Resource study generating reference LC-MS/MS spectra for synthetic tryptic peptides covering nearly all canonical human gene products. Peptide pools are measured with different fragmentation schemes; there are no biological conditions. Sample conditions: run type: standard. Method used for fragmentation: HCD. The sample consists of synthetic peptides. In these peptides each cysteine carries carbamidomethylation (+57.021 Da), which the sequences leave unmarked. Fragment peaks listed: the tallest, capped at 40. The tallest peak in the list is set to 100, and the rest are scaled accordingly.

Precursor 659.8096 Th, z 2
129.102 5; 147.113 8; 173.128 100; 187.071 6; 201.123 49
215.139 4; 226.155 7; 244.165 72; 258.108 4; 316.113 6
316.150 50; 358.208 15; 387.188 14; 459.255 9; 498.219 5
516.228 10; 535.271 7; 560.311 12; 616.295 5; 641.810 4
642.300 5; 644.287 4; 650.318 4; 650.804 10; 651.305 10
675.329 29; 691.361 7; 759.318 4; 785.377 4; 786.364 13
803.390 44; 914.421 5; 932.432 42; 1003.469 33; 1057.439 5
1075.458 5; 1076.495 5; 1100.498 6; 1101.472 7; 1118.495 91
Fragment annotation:
- 129.10: y1-H2O
- 147.11: y1
- 173.13: a2
- 187.07: internal DA
- 201.12: b2
- 226.16: y2-H2O
- 244.17: y2
- 258.11: internal EQ
- 316.11: internal DAE
- 316.15: b3
- 358.21: y3
- 387.19: b4
- 459.26: y4
- 498.22: b5-H2O
- 516.23: b5
- 560.31: y5
- 616.30: y11²⁺
- 644.29: b6
- 650.80: p-H2O²⁺
- 651.31: p-NH3²⁺
- 675.33: y6
- 759.32: b7
- 785.38: y7-H2O
- 786.36: y7-NH3
- 803.39: y7
- 914.42: y8-H2O
- 932.43: y8
- 1003.47: y9
- 1057.44: b10-H2O
- 1075.46: b10
- 1100.50: y10-H2O
- 1101.47: y10-NH3
- 1118.50: y10
Proposed peptide: SLDAEQDTTNPK (prob. 99%)
PTMs: none
Calculated mass: 1317.6048 Da
Error: -0.1 ppm
Order taken from the database: none